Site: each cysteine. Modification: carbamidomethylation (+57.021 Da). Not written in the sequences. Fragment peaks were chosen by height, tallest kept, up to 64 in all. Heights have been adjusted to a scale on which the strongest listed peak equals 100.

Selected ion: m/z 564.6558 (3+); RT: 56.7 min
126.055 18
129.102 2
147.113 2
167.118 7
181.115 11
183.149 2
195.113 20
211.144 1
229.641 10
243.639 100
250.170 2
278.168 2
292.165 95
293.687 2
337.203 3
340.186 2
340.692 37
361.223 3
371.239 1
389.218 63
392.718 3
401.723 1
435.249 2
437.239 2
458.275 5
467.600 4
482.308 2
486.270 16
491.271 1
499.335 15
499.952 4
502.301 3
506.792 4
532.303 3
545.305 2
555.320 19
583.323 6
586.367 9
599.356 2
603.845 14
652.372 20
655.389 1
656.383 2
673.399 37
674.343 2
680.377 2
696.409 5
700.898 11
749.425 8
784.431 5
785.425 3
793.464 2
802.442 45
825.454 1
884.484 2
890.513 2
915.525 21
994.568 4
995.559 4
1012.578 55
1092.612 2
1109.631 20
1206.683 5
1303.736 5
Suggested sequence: PPPPPPPPLESSPRVK 0.99
Mods: none
Formula: C79H126N20O21
Theoretical neutral mass: 1690.9406 Da
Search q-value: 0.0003
Ions assigned:
ion	m/z
b3	292.165
b4	389.218
y9	1012.578
y7	802.442
y6	673.399
y8	915.525
b2	195.113
y10	1109.631
y12(2+)	652.372
y10(2+)	555.320
b5	486.270
y4	499.335
y11(2+)	603.845
y13(2+)	700.898
y5	586.367
y14(2+)	749.425
a2	167.118
b6	583.323
y11	1206.683
y7-H2O	784.431
a5	458.275
y12	1303.736
y14(3+)	499.952
y9(2+)	506.792
y13(3+)	467.600
y9-H2O	994.568
y9-NH3	995.559
y6(2+)	337.203
y15(3+)	532.303
int(PPPPL)	502.301
y7-H2O(2+)	392.718
a4	361.223
int(PPLE)	437.239
b9	890.513
y1-H2O	129.102
y10-NH3	1092.612
int(PLE)	340.186
b7	680.377
y4-NH3	482.308
y5(2+)	293.687
int(PPPPPL)	599.356
int(PL-CO)	183.149
y1	147.113
y4(2+)	250.170
y6-H2O	655.389
int(PL)	211.144
y7(2+)	401.723

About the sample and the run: Protein digestion was performed with trypsin. Measured on Orbitrap Exploris 480 (HCD).